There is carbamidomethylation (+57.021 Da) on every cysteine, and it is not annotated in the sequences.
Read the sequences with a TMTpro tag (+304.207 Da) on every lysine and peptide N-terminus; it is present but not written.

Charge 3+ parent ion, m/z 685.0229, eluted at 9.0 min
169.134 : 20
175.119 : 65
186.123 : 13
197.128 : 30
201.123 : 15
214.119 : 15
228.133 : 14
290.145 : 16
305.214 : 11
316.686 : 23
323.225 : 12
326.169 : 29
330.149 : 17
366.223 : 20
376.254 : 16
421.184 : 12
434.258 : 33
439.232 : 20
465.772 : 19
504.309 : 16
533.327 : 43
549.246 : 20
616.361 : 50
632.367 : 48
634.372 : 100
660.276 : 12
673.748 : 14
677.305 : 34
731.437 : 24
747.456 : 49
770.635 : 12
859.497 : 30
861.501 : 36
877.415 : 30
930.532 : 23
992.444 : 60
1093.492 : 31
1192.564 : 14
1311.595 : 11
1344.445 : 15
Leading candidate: EVTINVTDSIQQMDR
Match probability: 99%
Not ruled out: none
Calculated mass: 2052.0482 Da | Bond coverage: 13 of 14 | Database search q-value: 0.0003 | Taxon: Homo sapiens | Measured neutral mass: 2052.047 Da | Residues the ladder does not order: S9-I10
Identified fragments:
y1	175.119
y2	290.145
y3	421.184
y4	549.246
y5	677.305
y7	877.415
y8	992.444
y9	1093.492
y10	1192.564
b1	434.258
b2	533.327
b3	634.372
b4	747.456
b5	861.501
y5-NH3	660.276
y5-H2O^2	330.149
b3-H2O	616.361
int. NV-CO	186.123
int. VT	201.123
int. NV	214.119
int. IN	228.133
tag ion	305.214

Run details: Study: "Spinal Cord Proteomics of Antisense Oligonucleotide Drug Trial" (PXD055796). The analysed material came from Homo sapiens. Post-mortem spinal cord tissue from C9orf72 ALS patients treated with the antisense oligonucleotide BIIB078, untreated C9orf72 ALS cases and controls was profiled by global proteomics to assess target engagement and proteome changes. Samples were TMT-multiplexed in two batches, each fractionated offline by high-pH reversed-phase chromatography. Conditions of this sample: run type: fraction series; material: spinal cord tissue; extract: high-pH reversed-phase peptide fraction; fraction: 62. Digest: trypsin. The fragmentation method was HCD, and the measurements were made on Orbitrap Astral.